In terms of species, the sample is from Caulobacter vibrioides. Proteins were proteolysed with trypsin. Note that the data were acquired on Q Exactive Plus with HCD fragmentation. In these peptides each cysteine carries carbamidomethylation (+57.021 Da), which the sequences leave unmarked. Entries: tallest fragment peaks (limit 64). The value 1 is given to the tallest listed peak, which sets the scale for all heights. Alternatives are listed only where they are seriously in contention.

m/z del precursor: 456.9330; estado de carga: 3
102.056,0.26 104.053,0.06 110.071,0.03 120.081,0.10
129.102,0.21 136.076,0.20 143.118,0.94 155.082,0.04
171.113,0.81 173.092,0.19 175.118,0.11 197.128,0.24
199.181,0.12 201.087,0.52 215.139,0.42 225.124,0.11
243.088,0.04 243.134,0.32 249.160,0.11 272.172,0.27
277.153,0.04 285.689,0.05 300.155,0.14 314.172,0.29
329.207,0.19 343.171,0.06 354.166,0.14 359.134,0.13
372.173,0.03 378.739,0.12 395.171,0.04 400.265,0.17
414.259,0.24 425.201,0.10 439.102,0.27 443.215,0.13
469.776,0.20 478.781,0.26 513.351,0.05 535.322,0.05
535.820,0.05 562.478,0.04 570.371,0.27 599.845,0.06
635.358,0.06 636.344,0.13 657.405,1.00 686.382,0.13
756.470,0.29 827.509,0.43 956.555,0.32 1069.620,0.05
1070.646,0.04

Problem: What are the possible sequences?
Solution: VAELEAVSGIKPR
Probability: 99%

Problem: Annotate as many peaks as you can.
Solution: y1 = 175.118, y2 = 272.172, y3 = 400.265, y4 = 513.351, y5 = 570.371, y5^2 = 285.689, y6 = 657.405, y6^2 = 329.207, y7 = 756.470, y7^2 = 378.739, y8 = 827.509, y8^2 = 414.259, y9 = 956.555, y9^2 = 478.781, y10^2 = 535.322, y11^2 = 599.845, y12^2 = 635.358, b2 = 171.113, b3 = 300.155, y9-H2O^2 = 469.776, a2 = 143.118, int. AE-CO = 173.092, int. AE = 201.087, int. EL-CO = 215.139, int. EL-H2O = 225.124, int. EL = 243.134, int. AEL = 314.172, int. AELE = 443.215, imm. E = 102.056, y10^2 13C = 535.820

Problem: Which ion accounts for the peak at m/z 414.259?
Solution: Identity of m/z 414.259: y8^2 - the last 8 residues (AVSGIKPR), charge 2+.

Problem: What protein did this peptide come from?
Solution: GTPase Obg/CgtA (cgtA, B8GYI7), residues 294 to 306.